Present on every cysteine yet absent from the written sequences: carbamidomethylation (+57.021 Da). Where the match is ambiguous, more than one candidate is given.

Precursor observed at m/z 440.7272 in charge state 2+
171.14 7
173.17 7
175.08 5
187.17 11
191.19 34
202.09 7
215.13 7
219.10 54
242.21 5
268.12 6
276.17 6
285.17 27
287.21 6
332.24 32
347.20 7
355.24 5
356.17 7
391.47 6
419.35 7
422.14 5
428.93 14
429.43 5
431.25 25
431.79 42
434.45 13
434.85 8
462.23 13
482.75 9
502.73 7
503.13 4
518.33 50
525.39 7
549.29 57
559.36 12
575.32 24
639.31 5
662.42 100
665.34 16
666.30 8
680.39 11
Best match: AFLSDATR (near certain)
Formula: C38H61N11O13 | Monoisotopic mass: 879.4450 Da | Precursor error: -5.9 ppm | Share of listed intensity explained: 52% | Bond coverage: 6 of 7 | From protein: FAD/NAD(P)-binding domain-containing protein (AB1Y20_016055, A0AB34K2N0) | Measured neutral mass: 879.440 Da
Peak labels: y1 (175.08), a2 (191.19), b2 (219.10), y2 (276.17), b3 (332.24), y3 (347.20), b4 (419.35), precursor-H2O++ (431.79), y4 (462.23), y5 (549.29), y6 (662.42)

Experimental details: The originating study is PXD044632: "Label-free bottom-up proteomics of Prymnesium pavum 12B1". Sample organism: Prymnesium parvum. Sample conditions: strain: 12B1; material: lyophilized cell pellet; extract: tryptic peptides (urea/SDS lysate). The proteins underwent trypsin digestion. The measurements used Orbitrap Fusion as the mass spectrometer and CID for fragmentation. Fragment tolerance: 0.5 m/z.